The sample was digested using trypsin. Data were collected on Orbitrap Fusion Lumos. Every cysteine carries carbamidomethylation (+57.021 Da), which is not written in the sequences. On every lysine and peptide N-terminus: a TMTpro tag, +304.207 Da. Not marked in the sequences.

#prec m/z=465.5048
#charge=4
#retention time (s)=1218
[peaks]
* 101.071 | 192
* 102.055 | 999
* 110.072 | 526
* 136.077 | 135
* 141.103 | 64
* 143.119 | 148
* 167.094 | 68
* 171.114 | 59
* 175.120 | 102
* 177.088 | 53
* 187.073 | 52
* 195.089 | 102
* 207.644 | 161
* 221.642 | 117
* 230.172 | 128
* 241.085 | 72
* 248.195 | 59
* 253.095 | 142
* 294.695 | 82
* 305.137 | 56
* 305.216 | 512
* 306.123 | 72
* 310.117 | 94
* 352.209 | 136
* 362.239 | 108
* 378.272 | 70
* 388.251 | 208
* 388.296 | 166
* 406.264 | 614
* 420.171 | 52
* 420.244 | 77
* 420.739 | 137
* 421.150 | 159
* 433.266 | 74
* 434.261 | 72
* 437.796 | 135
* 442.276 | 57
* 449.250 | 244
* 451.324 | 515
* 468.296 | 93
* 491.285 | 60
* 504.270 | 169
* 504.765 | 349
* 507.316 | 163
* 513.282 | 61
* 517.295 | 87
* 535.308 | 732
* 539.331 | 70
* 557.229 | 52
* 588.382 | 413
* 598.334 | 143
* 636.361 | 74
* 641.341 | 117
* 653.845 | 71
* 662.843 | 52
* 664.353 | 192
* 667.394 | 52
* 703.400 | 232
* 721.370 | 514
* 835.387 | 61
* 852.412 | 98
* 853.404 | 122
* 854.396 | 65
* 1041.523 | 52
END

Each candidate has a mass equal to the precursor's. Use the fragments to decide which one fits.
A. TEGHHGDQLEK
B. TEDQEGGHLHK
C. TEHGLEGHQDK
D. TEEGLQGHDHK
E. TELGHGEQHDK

D.

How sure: 99%
Marked peaks: 451.324 -> y1, 588.382 -> y2, 294.695 -> y2(2+), 352.209 -> y3(2+), 420.739 -> y4(2+), 449.250 -> y5(2+), 513.282 -> y6(2+), 598.334 -> y8(2+), 406.264 -> b1, 535.308 -> b2, 664.353 -> b3, 721.370 -> b4, 504.270 -> y6-H2O(2+), 504.765 -> y6-NH3(2+), 653.845 -> y9-H2O(2+), 517.295 -> b2-H2O, 378.272 -> a1, 507.316 -> a2, 636.361 -> a3, 143.119 -> internal GL-CO, 167.094 -> internal GH-CO, 171.114 -> internal GL, 187.073 -> internal EG, 195.089 -> internal GH, 253.095 -> internal HD, 310.117 -> internal GHD, 101.071 -> imm(Q), 102.055 -> imm(E), 110.072 -> imm(H), 305.216 -> cleaved tag